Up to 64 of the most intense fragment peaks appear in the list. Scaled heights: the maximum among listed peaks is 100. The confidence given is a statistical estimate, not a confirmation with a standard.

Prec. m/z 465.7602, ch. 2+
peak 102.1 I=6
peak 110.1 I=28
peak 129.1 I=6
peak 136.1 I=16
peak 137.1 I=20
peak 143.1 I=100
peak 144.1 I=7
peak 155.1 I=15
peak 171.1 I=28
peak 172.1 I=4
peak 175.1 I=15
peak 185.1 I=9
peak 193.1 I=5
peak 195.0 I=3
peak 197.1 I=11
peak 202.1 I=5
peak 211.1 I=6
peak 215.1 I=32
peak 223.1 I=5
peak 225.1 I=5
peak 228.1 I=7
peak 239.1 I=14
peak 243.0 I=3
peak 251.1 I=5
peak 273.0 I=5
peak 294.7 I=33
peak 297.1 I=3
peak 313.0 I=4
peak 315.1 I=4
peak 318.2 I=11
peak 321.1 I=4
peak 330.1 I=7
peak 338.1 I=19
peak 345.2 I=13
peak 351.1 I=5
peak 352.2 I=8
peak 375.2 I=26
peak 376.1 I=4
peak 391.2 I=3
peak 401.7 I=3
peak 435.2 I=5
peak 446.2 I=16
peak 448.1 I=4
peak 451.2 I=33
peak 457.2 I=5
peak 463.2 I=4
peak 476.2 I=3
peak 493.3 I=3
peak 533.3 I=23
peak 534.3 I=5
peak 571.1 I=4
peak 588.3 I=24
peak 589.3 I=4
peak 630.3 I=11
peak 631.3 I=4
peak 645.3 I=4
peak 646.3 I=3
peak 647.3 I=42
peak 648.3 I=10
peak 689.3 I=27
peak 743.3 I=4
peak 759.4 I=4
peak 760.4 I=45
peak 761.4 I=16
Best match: AVINSAGYK(+8) (prob. 99%)
Precursor mass error: -0.4 ppm
Intensity explained: 49%
Protein's organism: Homo sapiens
Residues whose order the peaks leave open: A1-V2
Fragment annotation: 136.1 is immonium Y; 137.1 is y1-H2O; 143.1 is a2; 155.1 is y1; 171.1 is b2; 318.2 is y2; 375.2 is y3; 376.1 is y3 M+1; 446.2 is y4; 533.3 is y5; 534.3 is y5 M+1; 630.3 is y6-NH3; 631.3 is y6-NH3 M+1; 647.3 is y6; 648.3 is y6 M+1; 743.3 is y7-NH3; 759.4 is b8-NH3; 760.4 is y7; 761.4 is y7 M+1

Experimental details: The sample was obtained from Homo sapiens. The experiment used Orbitrap Fusion as its mass spectrometer. Low-resolution MS/MS; allow 0.5 m/z on fragment masses.